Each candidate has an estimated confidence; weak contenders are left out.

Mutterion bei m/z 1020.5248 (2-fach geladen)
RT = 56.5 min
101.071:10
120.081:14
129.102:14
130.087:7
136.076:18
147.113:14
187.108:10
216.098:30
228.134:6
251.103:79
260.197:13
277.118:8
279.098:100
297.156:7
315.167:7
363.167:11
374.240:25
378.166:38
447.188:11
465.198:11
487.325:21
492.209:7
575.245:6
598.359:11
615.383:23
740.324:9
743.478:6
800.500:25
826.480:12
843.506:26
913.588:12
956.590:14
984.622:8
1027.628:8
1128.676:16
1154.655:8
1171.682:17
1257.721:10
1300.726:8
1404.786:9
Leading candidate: DYVSQFEGSALGK[Carbamyl]QLNLK (fair, 80%)
Neutral mass: 2039.035 Da
Ion assignments: b2 (279.098), a2 (251.103), b3 (378.166), int(SQ) (216.098), y7 (843.506), y3 (374.240), y5 (615.383), y4 (487.325), Y immonium (136.076), y11 (1171.682), F immonium (120.081), y1-H2O (129.102), y8 (956.590), y1 (147.113), y2 (260.197), y7-NH3 (826.480), b4-H2O (447.188), y5-NH3 (598.359), b4 (465.198), int(SQF) (363.167), int(VS) (187.108), Q immonium (101.071), b6 (740.324), y11-NH3 (1154.655), y9 (1027.628), int(FE) (277.118), y12 (1300.726), int(SQFE) (492.209), int(VSQ) (315.167), y1-NH3 (130.087), int(VSQ-H2O) (297.156), int(LN) (228.134), b5-H2O (575.245)

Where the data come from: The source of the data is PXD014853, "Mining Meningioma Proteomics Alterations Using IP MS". The analysed material came from Homo sapiens. Sample details: material: brain tumor tissue lysate; treatment: immunoprecipitation with anti-ANXA2 antibody; extract: ANXA2 immunoprecipitate, SDS-PAGE separated. The peptides result from digestion with trypsin. Spectra from Q Exactive, fragmentation method HCD.